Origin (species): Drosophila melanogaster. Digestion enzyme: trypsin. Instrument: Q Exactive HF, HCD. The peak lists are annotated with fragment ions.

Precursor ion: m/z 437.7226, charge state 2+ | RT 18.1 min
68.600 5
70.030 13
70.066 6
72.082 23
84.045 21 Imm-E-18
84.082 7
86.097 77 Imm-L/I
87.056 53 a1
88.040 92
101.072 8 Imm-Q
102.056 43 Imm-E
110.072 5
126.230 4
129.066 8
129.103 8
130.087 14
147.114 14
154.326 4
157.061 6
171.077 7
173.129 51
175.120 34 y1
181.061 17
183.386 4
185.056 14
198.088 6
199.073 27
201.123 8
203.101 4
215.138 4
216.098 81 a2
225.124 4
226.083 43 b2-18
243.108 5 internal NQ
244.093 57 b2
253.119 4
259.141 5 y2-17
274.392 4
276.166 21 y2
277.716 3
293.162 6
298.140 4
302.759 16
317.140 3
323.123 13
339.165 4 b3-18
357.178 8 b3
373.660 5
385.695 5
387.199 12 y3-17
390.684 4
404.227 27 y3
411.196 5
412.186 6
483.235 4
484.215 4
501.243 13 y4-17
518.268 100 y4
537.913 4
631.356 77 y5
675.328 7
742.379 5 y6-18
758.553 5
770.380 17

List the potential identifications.
  NELNQTR | 0.98

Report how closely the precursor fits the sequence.
From the calculated m/z, 437.7225, an error of +0.2 ppm follows.

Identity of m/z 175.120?
For m/z 175.120, the assignment is y1: the last residue (R), charge 1+.